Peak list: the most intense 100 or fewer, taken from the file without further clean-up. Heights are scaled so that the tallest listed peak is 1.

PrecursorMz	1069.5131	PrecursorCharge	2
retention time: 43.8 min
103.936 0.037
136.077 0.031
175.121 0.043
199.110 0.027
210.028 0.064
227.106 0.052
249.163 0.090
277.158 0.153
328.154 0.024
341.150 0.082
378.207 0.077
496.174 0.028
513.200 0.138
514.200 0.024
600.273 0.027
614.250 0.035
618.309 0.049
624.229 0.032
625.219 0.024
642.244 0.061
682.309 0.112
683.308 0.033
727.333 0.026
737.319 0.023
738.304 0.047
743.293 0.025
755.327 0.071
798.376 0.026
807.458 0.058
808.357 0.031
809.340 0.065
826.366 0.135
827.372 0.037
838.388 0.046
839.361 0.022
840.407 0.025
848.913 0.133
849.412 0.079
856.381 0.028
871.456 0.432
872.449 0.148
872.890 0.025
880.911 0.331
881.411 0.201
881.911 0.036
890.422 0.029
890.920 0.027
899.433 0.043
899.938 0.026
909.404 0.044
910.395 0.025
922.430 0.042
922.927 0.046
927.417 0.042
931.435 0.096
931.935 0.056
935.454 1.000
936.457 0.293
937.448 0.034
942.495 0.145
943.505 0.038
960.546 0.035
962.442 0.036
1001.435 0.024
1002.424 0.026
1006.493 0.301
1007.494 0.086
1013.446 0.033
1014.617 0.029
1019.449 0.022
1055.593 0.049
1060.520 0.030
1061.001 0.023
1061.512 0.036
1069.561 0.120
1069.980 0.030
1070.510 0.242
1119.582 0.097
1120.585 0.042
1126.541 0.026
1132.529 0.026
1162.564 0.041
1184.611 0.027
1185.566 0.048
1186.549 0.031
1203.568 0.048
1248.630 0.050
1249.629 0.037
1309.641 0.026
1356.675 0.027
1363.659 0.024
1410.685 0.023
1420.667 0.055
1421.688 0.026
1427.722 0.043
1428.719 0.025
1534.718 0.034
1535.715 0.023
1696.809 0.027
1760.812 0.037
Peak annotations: 175.12 y(1), 682.31 y(5), 935.45 y(8), 1006.49 y(9), 1119.58 y(10), 1248.63 y(11), 1363.66 y(12), 1420.67 y(13), 1534.72 y(14), 1760.81 y(16), 880.91 y(16)++, 931.44 y(17)++, 277.16 b(2), 378.21 b(3), 1019.45 b(9), 1132.53 b(10), 1203.57 b(11), 618.31 y(5)-CH4SO, 871.46 y(8)-CH4SO, 942.50 y(9)-CH4SO, 1356.68 y(13)-CH4SO, 1696.81 y(16)-CH4SO, 848.91 y(16)-CH4SO++, 899.43 y(17)-CH4SO++, 922.43 y(17)-H2O++, 1001.44 b(9)-H2O, 1002.42 b(9)-NH3, 1185.57 b(11)-H2O, 1186.55 b(11)-NH3, 249.16 a(2), 1061.00 prec-NH3++, 199.11 internal TP, 227.11 internal PE, 328.15 internal TPE, 341.15 internal PEN, 513.20 internal PENGD, 642.24 internal PENGDE, 136.08 immonium Y, 514.20 internal PENGD isotope, 683.31 y(5) isotope, 849.41 y(16)-CH4SO++ isotope, 881.41 y(16)++ isotope, 881.91 y(16)++ 2nd isotope, 899.94 y(17)-CH4SO++ isotope, 922.93 y(17)-H2O++ isotope, 931.94 y(17)++ isotope, 936.46 y(8) isotope, 943.51 y(9)-CH4SO isotope, 1007.49 y(9) isotope, 1120.59 y(10) isotope, 1249.63 y(11) isotope, 1535.72 y(14) isotope
Candidate: IYTPENGDELAPGVNM(ox)M(ox)VR 0.99
PTMs: oxidation on M16 and oxidation on M17; Share of listed intensity explained: 70%; Bonds covered: 11 of 18; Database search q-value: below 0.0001

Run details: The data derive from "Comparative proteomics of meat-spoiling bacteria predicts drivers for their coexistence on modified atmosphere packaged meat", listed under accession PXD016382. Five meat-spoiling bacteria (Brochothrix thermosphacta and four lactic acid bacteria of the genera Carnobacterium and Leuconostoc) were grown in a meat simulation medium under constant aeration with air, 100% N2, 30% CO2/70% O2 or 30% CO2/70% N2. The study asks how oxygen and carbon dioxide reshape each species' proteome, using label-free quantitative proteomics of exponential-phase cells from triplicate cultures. Conditions of this sample: material: bacterial cells; medium: meat simulation medium; time: exponential growth phase. The digesting enzyme was trypsin. The instrument was Q Exactive HF-X, and the fragmentation method was HCD.